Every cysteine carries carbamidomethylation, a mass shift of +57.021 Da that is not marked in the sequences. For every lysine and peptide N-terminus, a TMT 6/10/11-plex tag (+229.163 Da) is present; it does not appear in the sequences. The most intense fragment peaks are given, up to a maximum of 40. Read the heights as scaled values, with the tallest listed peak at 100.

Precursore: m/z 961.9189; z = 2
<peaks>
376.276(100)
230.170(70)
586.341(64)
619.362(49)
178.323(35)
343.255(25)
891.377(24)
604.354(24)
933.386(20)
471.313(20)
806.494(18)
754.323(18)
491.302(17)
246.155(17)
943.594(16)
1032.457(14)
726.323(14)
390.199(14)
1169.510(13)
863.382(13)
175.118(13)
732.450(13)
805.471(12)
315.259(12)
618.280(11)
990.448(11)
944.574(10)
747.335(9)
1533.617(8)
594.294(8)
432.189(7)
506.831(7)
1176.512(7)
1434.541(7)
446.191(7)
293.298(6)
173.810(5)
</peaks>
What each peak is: 175.118 = y1 | 230.170 = whole tag | 246.155 = y2 | 390.199 = b1 | 594.294 = b3 | 618.280 = y5 | 726.323 = a4 | 754.323 = b4 | 863.382 = a5 | 891.377 = b5 | 933.386 = y8 | 990.448 = b6 | 1032.457 = y9 | 1169.510 = y10 | 1176.512 = b8 | 1533.617 = y13
Ranked matches: {"CGFCHVGEEENEAR": 0.99}
Molecular formula: C75[13C]4H120N23[15N]O28S2
Error: -0.9 ppm
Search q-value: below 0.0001
Organism: Homo sapiens
Residues the ladder does not order: G2-F3, G7-E8, E10-E12

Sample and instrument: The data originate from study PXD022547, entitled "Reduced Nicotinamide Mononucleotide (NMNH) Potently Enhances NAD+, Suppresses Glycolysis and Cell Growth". Organism: Homo sapiens. Sample details: material: cultured cells. The protein sample was treated with trypsin for digestion. Fragmentation: HCD; instrument: Orbitrap Fusion Lumos.